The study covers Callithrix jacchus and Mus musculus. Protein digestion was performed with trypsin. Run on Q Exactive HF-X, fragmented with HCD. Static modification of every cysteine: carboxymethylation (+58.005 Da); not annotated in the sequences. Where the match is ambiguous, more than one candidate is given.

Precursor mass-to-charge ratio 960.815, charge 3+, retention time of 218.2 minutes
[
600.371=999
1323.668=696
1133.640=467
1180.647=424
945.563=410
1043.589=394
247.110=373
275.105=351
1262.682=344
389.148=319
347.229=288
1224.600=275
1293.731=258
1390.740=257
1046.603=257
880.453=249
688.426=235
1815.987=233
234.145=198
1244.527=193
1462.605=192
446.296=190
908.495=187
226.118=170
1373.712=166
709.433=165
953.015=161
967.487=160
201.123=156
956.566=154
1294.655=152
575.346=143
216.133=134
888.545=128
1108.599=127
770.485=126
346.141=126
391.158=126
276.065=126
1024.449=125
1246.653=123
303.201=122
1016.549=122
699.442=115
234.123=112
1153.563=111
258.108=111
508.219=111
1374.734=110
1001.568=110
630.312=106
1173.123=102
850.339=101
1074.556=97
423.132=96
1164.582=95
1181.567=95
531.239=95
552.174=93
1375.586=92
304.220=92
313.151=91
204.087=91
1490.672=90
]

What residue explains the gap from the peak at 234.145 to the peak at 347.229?
The residue mass of leucine or isoleucine (L/I) is 113.084, which matches the gap of 113.084.

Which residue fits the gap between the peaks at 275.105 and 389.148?
Gap 114.043: asparagine (N), residue mass 114.043.

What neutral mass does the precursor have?
2879.423 Da, where the mass equals 3 times (m/z − 1.00728).

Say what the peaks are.
int. SI = 201.123, y2-18 = 216.133, int. PQ = 226.118, y2 = 234.145, a2 = 247.110, int. QE = 258.108, b2 = 275.105, int. CN = 276.065, int. PQS = 313.151, y3 = 347.229, b3 = 389.148, int. CNF = 423.132, y4 = 446.296, int. CNFE = 552.174, y5 = 575.346, y6 = 688.426, b7 = 850.339, y8 = 888.545, y17^2 = 908.495, y9 = 945.563, y10 = 1046.603, y21^2 = 1108.599, y11 = 1133.640, b21^2 = 1153.563, y22-17^2 = 1164.582, y22^2 = 1173.123, y23^2 = 1246.653, y12 = 1262.682, y24-18^2 = 1294.655, y13-17 = 1373.712, y13 = 1390.740, b13 = 1490.672, y17 = 1815.987

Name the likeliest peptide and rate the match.
ICNFENASKPQSIQESTGSIIEVLSK
Confidence in the match: 0.99

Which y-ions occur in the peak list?
y2, y3, y4, y5, y6, y8, y9, y10, y11, y12, y13, y17, y21, y22 and y23.